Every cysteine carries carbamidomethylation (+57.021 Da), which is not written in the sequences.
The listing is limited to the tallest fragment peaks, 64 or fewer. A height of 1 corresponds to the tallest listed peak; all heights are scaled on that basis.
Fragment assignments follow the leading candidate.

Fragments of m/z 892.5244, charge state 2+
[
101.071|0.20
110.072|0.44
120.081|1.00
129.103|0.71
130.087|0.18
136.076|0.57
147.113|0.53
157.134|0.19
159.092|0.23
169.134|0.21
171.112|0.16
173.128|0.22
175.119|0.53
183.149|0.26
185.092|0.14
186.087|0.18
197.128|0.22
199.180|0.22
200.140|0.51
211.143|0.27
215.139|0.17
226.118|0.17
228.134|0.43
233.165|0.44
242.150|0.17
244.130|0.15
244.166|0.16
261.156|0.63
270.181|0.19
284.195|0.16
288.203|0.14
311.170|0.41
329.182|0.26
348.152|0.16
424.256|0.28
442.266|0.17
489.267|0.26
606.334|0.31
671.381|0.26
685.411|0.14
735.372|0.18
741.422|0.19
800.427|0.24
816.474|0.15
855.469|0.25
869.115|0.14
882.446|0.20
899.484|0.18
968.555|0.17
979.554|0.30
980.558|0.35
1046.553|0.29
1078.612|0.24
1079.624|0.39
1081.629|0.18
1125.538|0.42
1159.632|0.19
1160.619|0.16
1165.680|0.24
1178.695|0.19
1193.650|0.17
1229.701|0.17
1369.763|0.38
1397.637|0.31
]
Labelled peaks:
110.072,immonium H
129.103,y1-H2O
130.087,y1-NH3
136.076,immonium Y
147.113,y1
200.140,a2
228.134,b2
244.130,y2-NH3
261.156,y2
311.170,b3-H2O
329.182,b3
424.256,b4-H2O
442.266,b4
489.267,y4
816.474,y7
855.469,b7
968.555,b8
Best hit: NITLLHYLITIVENK, 99%
Elemental formula: C83H138N20O23
Calculated monoisotopic mass: 1783.0244 Da
Cleavages seen: 8 of 14
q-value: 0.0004
Precursor neutral mass: 1783.034 Da
Residues the ladder does not order: N1-I2, L5-Y7, I9-I11, V12-E13

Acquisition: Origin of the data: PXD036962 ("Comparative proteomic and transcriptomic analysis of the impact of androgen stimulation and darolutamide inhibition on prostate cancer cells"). The sample is from Homo sapiens. Sample conditions: strain: VCaP; material: prostate cancer cell line. Protein cleavage by trypsin. Fragment spectra were generated by HCD and measured on Q Exactive Plus.